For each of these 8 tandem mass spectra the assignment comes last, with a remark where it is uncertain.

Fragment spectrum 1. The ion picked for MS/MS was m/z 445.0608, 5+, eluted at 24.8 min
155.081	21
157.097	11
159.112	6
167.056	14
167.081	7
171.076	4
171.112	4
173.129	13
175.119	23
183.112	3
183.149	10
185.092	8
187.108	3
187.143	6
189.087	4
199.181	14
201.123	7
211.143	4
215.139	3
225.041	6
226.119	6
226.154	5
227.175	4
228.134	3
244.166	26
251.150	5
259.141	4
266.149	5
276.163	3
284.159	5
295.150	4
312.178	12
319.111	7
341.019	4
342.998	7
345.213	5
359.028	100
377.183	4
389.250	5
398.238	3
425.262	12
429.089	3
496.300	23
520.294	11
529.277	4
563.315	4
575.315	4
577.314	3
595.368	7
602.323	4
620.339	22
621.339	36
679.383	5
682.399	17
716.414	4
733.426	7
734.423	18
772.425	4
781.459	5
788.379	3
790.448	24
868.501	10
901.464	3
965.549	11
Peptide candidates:
* ILSTLNKEDLKPSVSVALHR at M+1 | secure, 98%
Fragment ions:
155.081	21	?
157.097	11	?
159.112	6	?
167.056	14	?
167.081	7	?
171.076	4	?
171.112	4	?
173.129	13	?
175.119	23	y1
183.112	3	?
183.149	10	?
185.092	8	?
187.108	3	?
187.143	6	?
189.087	4	?
199.181	14	a2
201.123	7	?
211.143	4	?
215.139	3	?
225.041	6	?
226.119	6	?
226.154	5	?
227.175	4	b2
228.134	3	?
244.166	26	?
251.150	5	?
259.141	4	?
266.149	5	int PSV-H2O
276.163	3	?
284.159	5	int PSV
295.150	4	y2-NH3
312.178	12	y2
319.111	7	?
341.019	4	?
342.998	7	?
345.213	5	?
359.028	100	?
377.183	4	?
389.250	5	?
398.238	3	?
425.262	12	y3
429.089	3	?
496.300	23	y4
520.294	11	?
529.277	4	?
563.315	4	?
575.315	4	?
577.314	3	?
595.368	7	y5
602.323	4	?
620.339	22	?
621.339	36	?
679.383	5	?
682.399	17	y6
716.414	4	?
733.426	7	?
734.423	18	?
772.425	4	?
781.459	5	?
788.379	3	?
790.448	24	?
868.501	10	y8
901.464	3	?
965.549	11	y9

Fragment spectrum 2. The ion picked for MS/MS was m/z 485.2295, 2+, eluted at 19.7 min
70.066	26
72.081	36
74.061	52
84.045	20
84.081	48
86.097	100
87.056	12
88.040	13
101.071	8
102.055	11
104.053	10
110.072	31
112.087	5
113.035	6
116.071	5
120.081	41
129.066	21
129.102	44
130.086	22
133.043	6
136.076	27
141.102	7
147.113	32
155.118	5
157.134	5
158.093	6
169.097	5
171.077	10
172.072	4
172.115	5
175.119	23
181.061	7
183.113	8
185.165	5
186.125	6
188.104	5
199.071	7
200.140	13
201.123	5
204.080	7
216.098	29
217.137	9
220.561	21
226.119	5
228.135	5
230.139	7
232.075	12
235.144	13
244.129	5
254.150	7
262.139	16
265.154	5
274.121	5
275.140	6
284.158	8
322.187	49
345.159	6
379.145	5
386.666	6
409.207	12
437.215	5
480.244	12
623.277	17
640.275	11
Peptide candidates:
* TNIC(+57.02)AFDK at M+1 | secure, 99%
Fragment ions:
70.066	26	?
72.081	36	?
74.061	52	a1
84.045	20	?
84.081	48	imm(K-NH3)
86.097	100	imm(L/I)
87.056	12	imm(N)
88.040	13	imm(D)
101.071	8	?
102.055	11	?
104.053	10	?
110.072	31	?
112.087	5	?
113.035	6	?
116.071	5	?
120.081	41	imm(F)
129.066	21	?
129.102	44	y1-H2O
130.086	22	y1-NH3
133.043	6	imm(C(cam))
136.076	27	?
141.102	7	?
147.113	32	y1
155.118	5	?
157.134	5	?
158.093	6	?
169.097	5	?
171.077	10	?
172.072	4	?
172.115	5	?
175.119	23	?
181.061	7	?
183.113	8	?
185.165	5	?
186.125	6	?
188.104	5	a2
199.071	7	b2-NH3
200.140	13	?
201.123	5	?
204.080	7	?
216.098	29	b2
217.137	9	?
220.561	21	?
226.119	5	?
228.135	5	?
230.139	7	?
232.075	12	?
235.144	13	?
244.129	5	y2-H2O
254.150	7	?
262.139	16	y2
265.154	5	?
274.121	5	?
275.140	6	?
284.158	8	?
322.187	49	?
345.159	6	int IC(+57.02)A
379.145	5	int C(+57.02)AF
386.666	6	?
409.207	12	y3
437.215	5	?
480.244	12	y4
623.277	17	?
640.275	11	y5

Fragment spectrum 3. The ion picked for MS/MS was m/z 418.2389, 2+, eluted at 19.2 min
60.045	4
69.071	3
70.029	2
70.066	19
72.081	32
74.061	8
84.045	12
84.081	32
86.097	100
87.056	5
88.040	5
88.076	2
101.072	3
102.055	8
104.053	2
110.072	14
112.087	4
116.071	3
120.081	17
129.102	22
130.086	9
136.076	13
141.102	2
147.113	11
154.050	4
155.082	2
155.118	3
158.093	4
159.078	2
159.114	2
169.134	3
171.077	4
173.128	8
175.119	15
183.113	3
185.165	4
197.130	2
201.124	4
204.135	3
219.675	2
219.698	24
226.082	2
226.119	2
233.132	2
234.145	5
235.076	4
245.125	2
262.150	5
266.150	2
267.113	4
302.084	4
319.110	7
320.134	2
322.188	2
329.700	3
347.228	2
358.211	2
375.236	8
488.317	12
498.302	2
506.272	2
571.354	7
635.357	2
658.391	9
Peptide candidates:
* LSM(+15.99)ILSR | probable, 85%
Fragment ions:
60.045	4	imm(S)
69.071	3	?
70.029	2	?
70.066	19	?
72.081	32	?
74.061	8	?
84.045	12	?
84.081	32	?
86.097	100	imm(L/I)
87.056	5	?
88.040	5	?
88.076	2	?
101.072	3	?
102.055	8	?
104.053	2	imm(M)
110.072	14	?
112.087	4	imm(R-NH3)
116.071	3	?
120.081	17	?
129.102	22	?
130.086	9	?
136.076	13	?
141.102	2	?
147.113	11	?
154.050	4	?
155.082	2	?
155.118	3	?
158.093	4	y1-NH3
159.078	2	?
159.114	2	?
169.134	3	?
171.077	4	?
173.128	8	a2
175.119	15	y1
183.113	3	b2-H2O
185.165	4	?
197.130	2	?
201.124	4	b2
204.135	3	?
219.675	2	?
219.698	24	?
226.082	2	?
226.119	2	?
233.132	2	?
234.145	5	?
235.076	4	?
245.125	2	y2-NH3
262.150	5	y2
266.150	2	?
267.113	4	?
302.084	4	?
319.110	7	?
320.134	2	?
322.188	2	?
329.700	3	?
347.228	2	?
358.211	2	y3-NH3
375.236	8	y3
488.317	12	y4
498.302	2	?
506.272	2	?
571.354	7	y5-CH4SO
635.357	2	y5
658.391	9	y6-CH4SO

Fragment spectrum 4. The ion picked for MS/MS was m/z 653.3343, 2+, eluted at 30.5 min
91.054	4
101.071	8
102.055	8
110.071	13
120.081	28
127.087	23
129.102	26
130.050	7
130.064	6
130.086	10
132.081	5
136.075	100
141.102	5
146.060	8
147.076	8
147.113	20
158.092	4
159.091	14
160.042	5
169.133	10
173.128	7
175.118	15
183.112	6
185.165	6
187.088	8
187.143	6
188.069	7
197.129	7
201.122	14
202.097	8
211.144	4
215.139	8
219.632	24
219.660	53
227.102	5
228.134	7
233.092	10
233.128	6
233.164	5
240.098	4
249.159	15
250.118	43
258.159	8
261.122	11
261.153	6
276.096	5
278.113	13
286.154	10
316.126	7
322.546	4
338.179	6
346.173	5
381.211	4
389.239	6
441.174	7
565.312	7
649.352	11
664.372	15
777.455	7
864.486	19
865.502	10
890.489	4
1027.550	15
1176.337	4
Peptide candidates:
* NYYSIVINYR at M+1 | secure, 99%
Fragment ions:
91.054	4	?
101.071	8	?
102.055	8	?
110.071	13	?
120.081	28	?
127.087	23	?
129.102	26	?
130.050	7	?
130.064	6	?
130.086	10	?
132.081	5	?
136.075	100	imm(Y)
141.102	5	?
146.060	8	?
147.076	8	?
147.113	20	?
158.092	4	y1-NH3
159.091	14	?
160.042	5	?
169.133	10	?
173.128	7	?
175.118	15	y1
183.112	6	?
185.165	6	?
187.088	8	?
187.143	6	?
188.069	7	?
197.129	7	?
201.122	14	?
202.097	8	?
211.144	4	?
215.139	8	?
219.632	24	?
219.660	53	?
227.102	5	?
228.134	7	?
233.092	10	?
233.128	6	?
233.164	5	?
240.098	4	?
249.159	15	?
250.118	43	a2
258.159	8	?
261.122	11	?
261.153	6	?
276.096	5	?
278.113	13	b2
286.154	10	?
316.126	7	?
322.546	4	?
338.179	6	y2
346.173	5	?
381.211	4	?
389.239	6	y6++
441.174	7	b3
565.312	7	y4
649.352	11	?
664.372	15	y5
777.455	7	y6
864.486	19	y7
865.502	10	?
890.489	4	?
1027.550	15	y8
1176.337	4	?

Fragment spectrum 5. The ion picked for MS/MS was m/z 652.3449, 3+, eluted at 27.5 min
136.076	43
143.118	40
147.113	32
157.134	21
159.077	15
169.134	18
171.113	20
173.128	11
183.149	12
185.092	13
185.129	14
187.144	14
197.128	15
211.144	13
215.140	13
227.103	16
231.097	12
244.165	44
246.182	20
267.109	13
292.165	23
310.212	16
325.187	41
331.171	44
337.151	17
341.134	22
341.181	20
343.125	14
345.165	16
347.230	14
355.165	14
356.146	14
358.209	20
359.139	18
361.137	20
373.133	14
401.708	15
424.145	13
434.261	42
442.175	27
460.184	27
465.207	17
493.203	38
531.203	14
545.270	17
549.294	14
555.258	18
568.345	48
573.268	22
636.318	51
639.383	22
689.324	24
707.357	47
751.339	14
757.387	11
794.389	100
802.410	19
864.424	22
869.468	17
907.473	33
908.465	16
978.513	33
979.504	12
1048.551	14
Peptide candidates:
* YKPSC(+71.04)TILALSASDSTVK | favoured, 70%
Fragment ions:
136.076	43	imm(Y)
143.118	40	?
147.113	32	y1
157.134	21	?
159.077	15	?
169.134	18	?
171.113	20	?
173.128	11	?
183.149	12	?
185.092	13	?
185.129	14	?
187.144	14	?
197.128	15	?
211.144	13	?
215.140	13	?
227.103	16	?
231.097	12	?
244.165	44	?
246.182	20	y2
267.109	13	?
292.165	23	b2
310.212	16	?
325.187	41	?
331.171	44	?
337.151	17	?
341.134	22	?
341.181	20	?
343.125	14	?
345.165	16	?
347.230	14	y3
355.165	14	?
356.146	14	?
358.209	20	?
359.139	18	int PSC(+71.04)
361.137	20	int SASD
373.133	14	?
401.708	15	?
424.145	13	?
434.261	42	y4
442.175	27	?
460.184	27	int PSC(+71.04)T
465.207	17	?
493.203	38	?
531.203	14	?
545.270	17	?
549.294	14	y5
555.258	18	?
568.345	48	?
573.268	22	int PSC(+71.04)TI
636.318	51	y6
639.383	22	?
689.324	24	?
707.357	47	y7
751.339	14	b6
757.387	11	?
794.389	100	y8
802.410	19	?
864.424	22	b7
869.468	17	?
907.473	33	y9
908.465	16	?
978.513	33	y10
979.504	12	?
1048.551	14	b9

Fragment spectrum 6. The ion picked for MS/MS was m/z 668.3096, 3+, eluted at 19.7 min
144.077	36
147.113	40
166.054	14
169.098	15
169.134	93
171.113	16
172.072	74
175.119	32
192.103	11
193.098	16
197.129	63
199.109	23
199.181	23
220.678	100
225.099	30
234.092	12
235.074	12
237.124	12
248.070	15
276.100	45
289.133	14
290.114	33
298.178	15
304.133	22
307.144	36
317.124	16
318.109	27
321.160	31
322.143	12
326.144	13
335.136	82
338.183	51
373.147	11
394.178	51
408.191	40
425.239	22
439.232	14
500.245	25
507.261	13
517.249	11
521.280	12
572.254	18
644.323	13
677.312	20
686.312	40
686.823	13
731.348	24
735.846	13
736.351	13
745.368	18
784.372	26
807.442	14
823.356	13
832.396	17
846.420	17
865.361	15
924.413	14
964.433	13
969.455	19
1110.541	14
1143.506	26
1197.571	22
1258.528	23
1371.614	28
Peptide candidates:
* NGYTPVLDC(+57.02)HTSHISC(+71.04)K | favoured, 75%
Fragment ions:
144.077	36	a2
147.113	40	y1
166.054	14	?
169.098	15	?
169.134	93	?
171.113	16	?
172.072	74	b2
175.119	32	?
192.103	11	?
193.098	16	?
197.129	63	?
199.109	23	?
199.181	23	?
220.678	100	?
225.099	30	?
234.092	12	?
235.074	12	?
237.124	12	?
248.070	15	?
276.100	45	?
289.133	14	?
290.114	33	?
298.178	15	int TPV
304.133	22	y2-NH3
307.144	36	a3
317.124	16	b3-H2O
318.109	27	b3-NH3
321.160	31	y2
322.143	12	int GYT
326.144	13	int HTS
335.136	82	b3
338.183	51	int SHI
373.147	11	?
394.178	51	?
408.191	40	y3
425.239	22	int PVLD
439.232	14	int TSHI
500.245	25	?
507.261	13	?
517.249	11	?
521.280	12	y4
572.254	18	y9++
644.323	13	?
677.312	20	y11-H2O++
686.312	40	y11++
686.823	13	?
731.348	24	?
735.846	13	y12++
736.351	13	y12++ isotope
745.368	18	y6
784.372	26	y13++
807.442	14	?
823.356	13	?
832.396	17	?
846.420	17	y7
865.361	15	?
924.413	14	?
964.433	13	?
969.455	19	?
1110.541	14	?
1143.506	26	y9
1197.571	22	?
1258.528	23	?
1371.614	28	y11

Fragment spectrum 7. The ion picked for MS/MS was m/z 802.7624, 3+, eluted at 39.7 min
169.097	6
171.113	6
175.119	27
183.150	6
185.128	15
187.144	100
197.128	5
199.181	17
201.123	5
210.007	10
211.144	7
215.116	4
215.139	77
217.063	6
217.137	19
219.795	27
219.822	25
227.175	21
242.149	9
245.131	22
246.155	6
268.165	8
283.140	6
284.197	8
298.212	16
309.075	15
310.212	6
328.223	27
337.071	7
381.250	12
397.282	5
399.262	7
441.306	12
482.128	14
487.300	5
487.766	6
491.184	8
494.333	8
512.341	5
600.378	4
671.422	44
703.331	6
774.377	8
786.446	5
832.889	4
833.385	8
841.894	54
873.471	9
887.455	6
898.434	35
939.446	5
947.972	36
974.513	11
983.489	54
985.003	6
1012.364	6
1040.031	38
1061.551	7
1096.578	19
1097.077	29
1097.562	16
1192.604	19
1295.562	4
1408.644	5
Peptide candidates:
* TIILAVLPANADMSTSDALQIAR, carrying a sodium ion in place of a proton (+21.982 Da) at an undetermined site | probable, 90%
Fragment ions:
169.097	6	int PA
171.113	6	int AV
175.119	27	y1
183.150	6	int LP-CO
185.128	15	int LA
187.144	100	a2
197.128	5	b2-H2O
199.181	17	int II-CO
201.123	5	?
210.007	10	?
211.144	7	int LP
215.116	4	?
215.139	77	b2
217.063	6	?
217.137	19	?
219.795	27	?
219.822	25	?
227.175	21	int II
242.149	9	int LQ
245.131	22	?
246.155	6	y2
268.165	8	?
283.140	6	int PAN
284.197	8	int LAV
298.212	16	int ILA
309.075	15	?
310.212	6	b3-H2O
328.223	27	b3
337.071	7	?
381.250	12	int AVLP
397.282	5	int ILAV
399.262	7	?
441.306	12	b4
482.128	14	?
487.300	5	y4
487.766	6	y9++
491.184	8	int PANAD(+21.98)
494.333	8	b5-H2O
512.341	5	b5
600.378	4	y5
671.422	44	y6
703.331	6	?
774.377	8	?
786.446	5	y7
832.889	4	y16-H2O++
833.385	8	y16-NH3++
841.894	54	y16++
873.471	9	y8
887.455	6	?
898.434	35	y17++
939.446	5	y18-NH3++
947.972	36	y18++
974.513	11	y9
983.489	54	y19++
985.003	6	?
1012.364	6	?
1040.031	38	y20++
1061.551	7	y10
1096.578	19	y21++
1097.077	29	y21++ isotope
1097.562	16	?
1192.604	19	y11
1295.562	4	?
1408.644	5	?

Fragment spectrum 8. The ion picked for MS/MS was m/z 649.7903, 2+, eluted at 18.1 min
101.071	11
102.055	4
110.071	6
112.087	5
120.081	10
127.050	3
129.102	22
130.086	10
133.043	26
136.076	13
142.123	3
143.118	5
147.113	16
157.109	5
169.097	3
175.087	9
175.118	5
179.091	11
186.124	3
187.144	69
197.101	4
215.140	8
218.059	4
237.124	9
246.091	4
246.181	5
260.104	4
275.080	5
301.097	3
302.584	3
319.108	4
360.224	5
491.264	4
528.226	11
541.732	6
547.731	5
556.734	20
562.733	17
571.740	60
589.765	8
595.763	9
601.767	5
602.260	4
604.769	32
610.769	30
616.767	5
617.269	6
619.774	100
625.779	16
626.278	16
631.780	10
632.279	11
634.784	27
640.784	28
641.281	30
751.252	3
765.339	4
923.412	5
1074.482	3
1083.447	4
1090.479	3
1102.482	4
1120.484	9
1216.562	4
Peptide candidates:
* TLC(+57.02)GTC(+57.02)NMNVK at M+1 | probable, 95%
Fragment ions:
101.071	11	?
102.055	4	?
110.071	6	?
112.087	5	?
120.081	10	?
127.050	3	?
129.102	22	y1-H2O
130.086	10	y1-NH3
133.043	26	imm(C(cam))
136.076	13	?
142.123	3	?
143.118	5	?
147.113	16	y1
157.109	5	?
169.097	3	?
175.087	9	?
175.118	5	?
179.091	11	?
186.124	3	?
187.144	69	a2
197.101	4	?
215.140	8	b2
218.059	4	?
237.124	9	?
246.091	4	?
246.181	5	y2
260.104	4	?
275.080	5	?
301.097	3	int C(+57.02)GT-H2O
302.584	3	?
319.108	4	int C(+57.02)GT
360.224	5	y3
491.264	4	y4
528.226	11	?
541.732	6	?
547.731	5	?
556.734	20	?
562.733	17	?
571.740	60	?
589.765	8	y10-H2O++
595.763	9	?
601.767	5	?
602.260	4	?
604.769	32	?
610.769	30	?
616.767	5	?
617.269	6	?
619.774	100	?
625.779	16	?
626.278	16	?
631.780	10	?
632.279	11	?
634.784	27	?
640.784	28	parent-NH3++
641.281	30	parent-NH3++ isotope
751.252	3	?
765.339	4	y6
923.412	5	y8
1074.482	3	?
1083.447	4	y9
1090.479	3	?
1102.482	4	?
1120.484	9	?
1216.562	4	?

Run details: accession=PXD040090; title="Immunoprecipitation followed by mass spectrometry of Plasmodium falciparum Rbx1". The specimen is from Plasmodium falciparum 3D7. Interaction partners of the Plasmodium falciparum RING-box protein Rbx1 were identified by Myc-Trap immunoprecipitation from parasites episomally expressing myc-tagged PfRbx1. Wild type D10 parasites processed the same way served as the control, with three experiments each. Conditions of this sample: genotype: episomal PfRbx1-myc expression; treatment: Myc-Trap immunoprecipitation; extract: anti-Myc immunoprecipitate eluate. Proteins were proteolysed with trypsin. Peptides were fragmented with HCD and the spectra were recorded on Q Exactive HF.